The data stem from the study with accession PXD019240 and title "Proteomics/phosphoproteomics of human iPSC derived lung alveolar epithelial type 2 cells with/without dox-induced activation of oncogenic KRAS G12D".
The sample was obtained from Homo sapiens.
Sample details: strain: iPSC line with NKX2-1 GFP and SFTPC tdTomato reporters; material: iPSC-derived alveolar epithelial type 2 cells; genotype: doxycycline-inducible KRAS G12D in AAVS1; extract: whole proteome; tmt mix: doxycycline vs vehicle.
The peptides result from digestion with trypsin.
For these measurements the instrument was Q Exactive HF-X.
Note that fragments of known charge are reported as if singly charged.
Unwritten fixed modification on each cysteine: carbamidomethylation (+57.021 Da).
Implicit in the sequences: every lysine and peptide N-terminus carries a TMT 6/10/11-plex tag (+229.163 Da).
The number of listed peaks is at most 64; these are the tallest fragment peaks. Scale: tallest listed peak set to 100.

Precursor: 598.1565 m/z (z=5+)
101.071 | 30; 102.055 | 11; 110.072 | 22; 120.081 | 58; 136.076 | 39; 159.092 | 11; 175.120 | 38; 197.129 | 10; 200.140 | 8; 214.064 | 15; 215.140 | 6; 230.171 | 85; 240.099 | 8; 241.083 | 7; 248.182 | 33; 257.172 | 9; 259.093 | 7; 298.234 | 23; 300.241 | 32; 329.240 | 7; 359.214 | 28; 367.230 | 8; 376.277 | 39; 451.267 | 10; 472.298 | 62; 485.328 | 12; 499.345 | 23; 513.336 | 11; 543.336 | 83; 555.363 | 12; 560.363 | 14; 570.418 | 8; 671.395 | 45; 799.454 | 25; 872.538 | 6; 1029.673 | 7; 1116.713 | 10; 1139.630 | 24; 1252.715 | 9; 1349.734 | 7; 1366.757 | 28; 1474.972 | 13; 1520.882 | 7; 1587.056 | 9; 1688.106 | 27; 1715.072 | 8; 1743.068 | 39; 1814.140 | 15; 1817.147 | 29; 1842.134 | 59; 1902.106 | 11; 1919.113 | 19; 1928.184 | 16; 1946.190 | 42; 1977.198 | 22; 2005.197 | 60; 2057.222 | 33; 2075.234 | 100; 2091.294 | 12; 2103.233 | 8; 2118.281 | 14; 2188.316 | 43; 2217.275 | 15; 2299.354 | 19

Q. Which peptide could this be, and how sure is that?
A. ELAQQIEEETIKFGKPLGIR [0.99]

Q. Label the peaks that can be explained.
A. y1 at 175.120; y5 at 555.363; y7++ at 485.328; y8 at 1116.713; y10 at 1587.056; y11 at 1688.106; y12 at 1817.147; y13 at 1946.190; y14 at 2075.234; y15 at 2188.316; b1 at 359.214; b2 at 472.298; b3 at 543.336; b4 at 671.395; b5 at 799.454; y13-H2O at 1928.184; y14-H2O at 2057.222; y16-NH3 at 2299.354; int. TI-H2O at 197.129; int. TI at 215.140; int. EE-H2O at 241.083; int. EE at 259.093; immonium Q at 101.071; immonium E at 102.055; immonium F at 120.081; tag ion at 230.171

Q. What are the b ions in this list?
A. b1, b2, b3, b4 and b5.

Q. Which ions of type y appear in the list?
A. y1, y5, y7, y8, y10, y11, y12, y13, y14 and y15.

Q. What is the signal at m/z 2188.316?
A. The ion y15 gives the peak at m/z 2188.316; it corresponds to the last 15 residues (IEEETIKFGKPLGIR), charge 1+.

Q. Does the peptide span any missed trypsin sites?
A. The peptide has 1, after K12.